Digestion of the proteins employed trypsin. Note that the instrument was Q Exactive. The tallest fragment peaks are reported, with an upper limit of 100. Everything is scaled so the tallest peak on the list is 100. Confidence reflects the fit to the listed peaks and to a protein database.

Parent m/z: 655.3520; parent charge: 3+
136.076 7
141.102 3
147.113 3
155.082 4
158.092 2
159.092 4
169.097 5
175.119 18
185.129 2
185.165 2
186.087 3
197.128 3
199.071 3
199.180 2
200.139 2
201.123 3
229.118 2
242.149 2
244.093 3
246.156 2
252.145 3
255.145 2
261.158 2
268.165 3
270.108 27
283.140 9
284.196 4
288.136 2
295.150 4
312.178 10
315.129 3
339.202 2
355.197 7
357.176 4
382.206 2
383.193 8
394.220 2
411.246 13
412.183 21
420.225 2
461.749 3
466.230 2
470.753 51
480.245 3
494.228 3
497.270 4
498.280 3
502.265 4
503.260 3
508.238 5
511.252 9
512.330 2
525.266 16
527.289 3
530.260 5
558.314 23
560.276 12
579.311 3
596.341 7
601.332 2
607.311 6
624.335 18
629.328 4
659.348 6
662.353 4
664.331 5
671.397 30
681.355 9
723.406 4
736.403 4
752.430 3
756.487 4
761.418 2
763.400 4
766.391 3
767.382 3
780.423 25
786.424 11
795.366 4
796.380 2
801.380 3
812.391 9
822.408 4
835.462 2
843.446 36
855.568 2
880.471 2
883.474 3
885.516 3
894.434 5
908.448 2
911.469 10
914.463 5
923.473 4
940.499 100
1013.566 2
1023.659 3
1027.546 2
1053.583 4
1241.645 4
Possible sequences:
1. VPANEIVGMLPGDLFVHR - secure, 98%
Modifications: none
Chemical formula: C89H142N24O24S
Mass error: -0.4 ppm
Share of listed intensity explained: 76%
Observed mass: 1963.034 Da
Stretches of unproven order: V1-P2
Assigned peaks: 141.102: int. PA-CO | 155.082: int. PG | 158.092: y(1)-NH3+ | 169.097: int. PA | 175.119: y(1)+ | 186.087: int. AN | 197.128: b(2)+ | 201.123: int. DL-CO | 229.118: int. DL | 244.093: int. NE | 261.158: int. LF | 268.165: b(3)+ | 270.108: int. PGD | 283.140: int. PAN | 288.136: int. VGM | 295.150: y(2)-NH3+ | 312.178: y(2)+ | 315.129: int. ANE | 357.176: int. NEI | 382.206: b(4)+ | 383.193: int. LPGD | 394.220: y(3)-NH3+ | 411.246: y(3)+ | 412.183: int. PANE | 461.749: y(8)-H2O++ | 470.753: y(8)++ | 494.228: b(5)-NH3+ | 511.252: b(5)+ | 525.266: int. PANEI | 530.260: int. PGDLF | 558.314: y(4)+ | 596.341: a(6)+ | 607.311: b(6)-NH3+ | 624.335: b(6)+ | 629.328: int. PGDLFV | 662.353: y(12)-NH3++ | 671.397: y(5)+ | 723.406: b(7)+ | 752.430: a(8)+ | 763.400: b(8)-NH3+ | 780.423: b(8)+ | 786.424: y(6)+ | 843.446: y(7)+ | 883.474: a(9)+ | 894.434: b(9)-NH3+ | 911.469: b(9)+ | 923.473: y(8)-NH3+ | 940.499: y(8)+ | 1053.583: y(9)+ | 1241.645: y(11)+